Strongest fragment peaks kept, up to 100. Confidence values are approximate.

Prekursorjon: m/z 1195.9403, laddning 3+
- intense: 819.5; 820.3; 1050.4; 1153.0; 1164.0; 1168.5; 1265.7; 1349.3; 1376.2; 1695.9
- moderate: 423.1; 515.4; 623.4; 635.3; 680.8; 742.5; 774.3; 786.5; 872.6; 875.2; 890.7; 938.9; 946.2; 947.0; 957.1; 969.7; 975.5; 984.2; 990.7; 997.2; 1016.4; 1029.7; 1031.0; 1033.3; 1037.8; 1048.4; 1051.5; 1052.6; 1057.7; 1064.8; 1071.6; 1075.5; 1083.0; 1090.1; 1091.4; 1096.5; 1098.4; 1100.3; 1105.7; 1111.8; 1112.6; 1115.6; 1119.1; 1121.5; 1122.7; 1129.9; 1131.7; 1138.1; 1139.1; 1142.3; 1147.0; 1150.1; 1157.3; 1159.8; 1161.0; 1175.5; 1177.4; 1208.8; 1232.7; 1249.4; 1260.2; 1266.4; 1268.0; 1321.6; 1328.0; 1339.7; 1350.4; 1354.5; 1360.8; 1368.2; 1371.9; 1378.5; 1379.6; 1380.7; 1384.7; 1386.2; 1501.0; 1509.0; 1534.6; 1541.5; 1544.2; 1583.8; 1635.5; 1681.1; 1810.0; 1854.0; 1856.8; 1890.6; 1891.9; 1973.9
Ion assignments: 635.3 is y7; 819.5 is y9 +PS; 1050.4 is y11 +C(+57.02)A; 1121.5 is y12 +A; 1265.7 is y14 +GS; 1378.5 is y15 +I; 946.2 is y20 2+; 1153.0 is y35 3+; 1168.5 is b11; 742.5 is b14 2+ +EAD; 1695.9 is b16 +VI; 1583.8 is b32 2+; 1379.6 is y15 isotope
Match: EVLDSRGNPTVEADVILDNGIIGSAC(+57.02)APSGASTGSR
How sure: about even
Next best: EVLDSRGNPTVEADVLLDNGIIGSAC(+57.02)APSGASTGSR [about even]
Neutral mass: 3584.799 Da

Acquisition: Sample details: organism: Azotobacter chroococcum; strain: NCIMB 8003; material: cells. The digest was prepared with trypsin. Mass spectrometer Orbitrap Fusion, fragmentation CID. Fragment masses are of low resolution, good to about 0.5 m/z.